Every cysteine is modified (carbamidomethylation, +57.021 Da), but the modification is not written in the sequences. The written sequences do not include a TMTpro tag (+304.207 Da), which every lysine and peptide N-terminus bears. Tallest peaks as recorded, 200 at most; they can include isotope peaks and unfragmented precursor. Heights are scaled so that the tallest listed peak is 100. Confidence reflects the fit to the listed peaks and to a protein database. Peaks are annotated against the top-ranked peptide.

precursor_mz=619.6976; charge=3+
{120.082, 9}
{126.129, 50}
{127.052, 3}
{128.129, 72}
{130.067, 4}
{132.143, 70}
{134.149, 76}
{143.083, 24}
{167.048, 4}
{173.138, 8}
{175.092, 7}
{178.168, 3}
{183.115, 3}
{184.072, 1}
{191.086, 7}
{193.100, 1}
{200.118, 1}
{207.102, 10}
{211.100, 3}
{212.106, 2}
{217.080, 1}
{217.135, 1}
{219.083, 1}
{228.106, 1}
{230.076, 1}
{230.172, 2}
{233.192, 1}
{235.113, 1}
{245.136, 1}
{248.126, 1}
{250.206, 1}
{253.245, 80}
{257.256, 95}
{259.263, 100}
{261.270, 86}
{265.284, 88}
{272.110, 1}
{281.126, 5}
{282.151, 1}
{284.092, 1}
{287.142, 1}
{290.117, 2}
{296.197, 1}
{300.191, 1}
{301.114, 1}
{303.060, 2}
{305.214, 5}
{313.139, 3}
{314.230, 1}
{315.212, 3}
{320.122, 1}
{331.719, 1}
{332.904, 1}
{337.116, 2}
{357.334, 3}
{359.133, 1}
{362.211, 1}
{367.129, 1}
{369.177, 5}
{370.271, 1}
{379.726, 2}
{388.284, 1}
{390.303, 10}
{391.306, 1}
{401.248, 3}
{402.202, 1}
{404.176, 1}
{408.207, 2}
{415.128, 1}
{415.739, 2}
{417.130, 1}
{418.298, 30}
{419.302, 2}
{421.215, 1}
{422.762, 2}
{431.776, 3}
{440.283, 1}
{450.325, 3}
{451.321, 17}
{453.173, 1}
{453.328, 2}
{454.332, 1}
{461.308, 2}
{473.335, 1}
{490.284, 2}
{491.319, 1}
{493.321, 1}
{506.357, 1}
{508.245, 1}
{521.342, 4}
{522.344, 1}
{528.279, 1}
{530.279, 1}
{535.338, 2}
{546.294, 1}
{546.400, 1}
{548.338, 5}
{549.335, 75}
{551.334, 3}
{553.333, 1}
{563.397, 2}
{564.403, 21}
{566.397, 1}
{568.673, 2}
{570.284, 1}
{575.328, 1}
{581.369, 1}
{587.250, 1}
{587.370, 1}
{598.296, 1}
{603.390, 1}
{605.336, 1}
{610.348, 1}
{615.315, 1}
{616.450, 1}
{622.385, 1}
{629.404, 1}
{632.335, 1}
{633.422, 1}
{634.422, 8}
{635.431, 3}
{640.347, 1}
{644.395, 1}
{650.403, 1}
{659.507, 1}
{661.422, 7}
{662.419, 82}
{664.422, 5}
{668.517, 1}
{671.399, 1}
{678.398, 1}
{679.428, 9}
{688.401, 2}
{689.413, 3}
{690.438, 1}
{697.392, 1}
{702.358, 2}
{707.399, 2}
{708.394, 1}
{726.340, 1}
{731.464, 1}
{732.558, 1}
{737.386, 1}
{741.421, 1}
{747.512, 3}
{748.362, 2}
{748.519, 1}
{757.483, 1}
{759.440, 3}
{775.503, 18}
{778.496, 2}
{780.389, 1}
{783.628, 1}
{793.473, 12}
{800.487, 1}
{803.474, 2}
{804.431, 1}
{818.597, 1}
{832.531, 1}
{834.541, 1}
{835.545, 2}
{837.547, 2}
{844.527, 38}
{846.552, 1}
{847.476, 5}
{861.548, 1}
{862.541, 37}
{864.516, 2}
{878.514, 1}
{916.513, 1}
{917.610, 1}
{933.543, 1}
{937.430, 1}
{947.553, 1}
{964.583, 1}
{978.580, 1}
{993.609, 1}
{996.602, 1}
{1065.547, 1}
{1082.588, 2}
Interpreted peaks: 662.419 [b3], 134.149 [tag reporter], 549.335 [b2], 128.129 [tag reporter], 132.143 [tag reporter], 126.129 [tag reporter], 844.527 [b5-H2O], 862.541 [b5], 418.298 [b1], 564.403 [y2], 775.503 [b4], 451.321 [y1], 793.473 [y4], 390.303 [a1], 679.428 [y3], 634.422 [a3], 661.422 [y3-H2O], 847.476 [y5-NH3], 305.214 [whole tag], 521.342 [a2], 635.431 [a3 isotope], 747.512 [a4], 864.516 [y5], 1082.588 [y7], 419.302 [b1 isotope], 290.117 [internal SMA], 301.114 [internal AND], 1065.547 [y7-NH3], 834.541 [a5], 757.483 [b4-H2O], 391.306 [a1 isotope], 522.344 [a2 isotope], 748.519 [a4 isotope]
Assignment: LMLISMANDLK
Posterior probability: 0.99
Modifications: only the fixed ones
Elemental formula: C70[13C]14H147N15[15N]4O22S2
Calculated mass: 1856.0761 Da
Backbone bonds with an ion: 10 of 10
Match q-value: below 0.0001
Precursor neutral mass: 1856.071 Da
Order not fixed by the main ion series: none

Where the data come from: The sample under study is from Cricetulus griseus. Proteolysis: trypsin. Mass spectrometer used: timsTOF Pro.